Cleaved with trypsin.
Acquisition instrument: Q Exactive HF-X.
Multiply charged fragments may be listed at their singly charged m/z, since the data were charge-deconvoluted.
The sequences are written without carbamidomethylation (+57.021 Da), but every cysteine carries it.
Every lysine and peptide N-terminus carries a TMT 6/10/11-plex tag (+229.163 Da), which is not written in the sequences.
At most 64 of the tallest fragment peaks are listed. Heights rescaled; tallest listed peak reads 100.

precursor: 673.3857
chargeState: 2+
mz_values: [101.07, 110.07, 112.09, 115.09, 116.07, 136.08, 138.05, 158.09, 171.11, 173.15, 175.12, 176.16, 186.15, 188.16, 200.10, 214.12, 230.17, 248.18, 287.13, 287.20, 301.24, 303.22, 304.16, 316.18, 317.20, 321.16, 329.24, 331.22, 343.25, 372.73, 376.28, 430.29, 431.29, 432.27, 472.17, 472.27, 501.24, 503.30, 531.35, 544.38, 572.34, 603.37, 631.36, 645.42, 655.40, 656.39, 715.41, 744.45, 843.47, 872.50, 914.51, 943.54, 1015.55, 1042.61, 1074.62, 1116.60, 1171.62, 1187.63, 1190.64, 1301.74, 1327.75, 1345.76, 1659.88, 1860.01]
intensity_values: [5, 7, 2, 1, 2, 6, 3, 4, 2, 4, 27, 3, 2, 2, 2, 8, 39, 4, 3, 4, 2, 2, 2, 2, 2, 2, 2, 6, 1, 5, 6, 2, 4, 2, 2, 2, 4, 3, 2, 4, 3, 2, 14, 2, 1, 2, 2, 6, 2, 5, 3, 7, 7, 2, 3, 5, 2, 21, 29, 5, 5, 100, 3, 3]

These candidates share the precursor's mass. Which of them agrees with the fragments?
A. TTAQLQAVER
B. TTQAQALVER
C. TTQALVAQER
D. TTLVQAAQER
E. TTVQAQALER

A

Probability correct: 99%
Fragment ions: 175.12 y1+; 304.16 y2+; 715.41 y6+; 843.47 y7+; 914.51 y8+; 1015.55 y9+; 331.22 b1+; 432.27 b2+; 503.30 b3+; 631.36 b4+; 744.45 b5+; 872.50 b6+; 943.54 b7+; 1042.61 b8+; 158.09 y1-NH3+; 287.13 y2-NH3+; 303.22 a1+; 603.37 a4+; 1345.76 parent+; 101.07 immonium Q; 112.09 immonium R-NH3; 230.17 intact tag